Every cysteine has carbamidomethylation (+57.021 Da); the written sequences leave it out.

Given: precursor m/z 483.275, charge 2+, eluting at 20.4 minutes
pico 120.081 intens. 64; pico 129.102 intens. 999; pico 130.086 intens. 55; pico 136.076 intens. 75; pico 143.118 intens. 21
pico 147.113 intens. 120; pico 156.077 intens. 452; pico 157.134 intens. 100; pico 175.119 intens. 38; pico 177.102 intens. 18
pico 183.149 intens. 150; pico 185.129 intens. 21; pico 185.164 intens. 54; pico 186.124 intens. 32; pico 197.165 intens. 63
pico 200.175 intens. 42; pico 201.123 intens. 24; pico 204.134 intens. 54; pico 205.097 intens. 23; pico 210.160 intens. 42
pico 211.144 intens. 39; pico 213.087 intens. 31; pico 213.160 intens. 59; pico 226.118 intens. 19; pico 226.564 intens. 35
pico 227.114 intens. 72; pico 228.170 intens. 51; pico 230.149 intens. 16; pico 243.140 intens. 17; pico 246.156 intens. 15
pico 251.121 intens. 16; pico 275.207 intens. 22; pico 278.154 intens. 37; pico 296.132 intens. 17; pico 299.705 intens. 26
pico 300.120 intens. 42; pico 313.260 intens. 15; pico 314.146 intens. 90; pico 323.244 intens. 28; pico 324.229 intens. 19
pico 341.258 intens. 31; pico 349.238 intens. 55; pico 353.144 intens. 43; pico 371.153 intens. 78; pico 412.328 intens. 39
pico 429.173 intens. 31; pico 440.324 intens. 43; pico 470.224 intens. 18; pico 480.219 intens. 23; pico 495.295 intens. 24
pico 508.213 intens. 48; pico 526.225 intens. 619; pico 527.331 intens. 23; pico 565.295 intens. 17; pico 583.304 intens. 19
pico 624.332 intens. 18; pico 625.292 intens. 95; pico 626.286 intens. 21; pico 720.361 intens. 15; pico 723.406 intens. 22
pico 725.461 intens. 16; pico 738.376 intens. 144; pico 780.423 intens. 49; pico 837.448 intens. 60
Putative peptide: KVLVPDSAH (99%)
PTMs: none
Formula: C43H72N12O13
Theoretical neutral mass: 964.5342 Da
Explained intensity: 48%
Bonds covered: 8 of 8
Cleavage: one end was not made by the enzyme
Stretches of unproven order: none
Fragment annotation:
156.077 y1+
185.164 int VL-CO
200.175 a2+
210.160 b2-H2O+
211.144 b2-NH3+
213.087 int PD
213.160 int VL
227.114 y2+
228.170 b2+
296.132 y3-H2O+
300.120 int PDS
313.260 a3+
314.146 y3+
323.244 b3-H2O+
324.229 b3-NH3+
341.258 b3+
371.153 int PDSA
412.328 a4+
429.173 y4+
440.324 b4+
508.213 y5-H2O+
526.225 y5+
625.292 y6+
720.361 y7-H2O+
738.376 y7+
837.448 y8+

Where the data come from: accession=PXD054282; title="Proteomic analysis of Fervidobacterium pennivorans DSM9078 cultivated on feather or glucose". Origin (species): Fervidobacterium pennivorans DSM 9078. Experimental condition: strain: DSM 9078; genome: CP003260. Digested with trypsin. Instrument of acquisition: Orbitrap Exploris 480.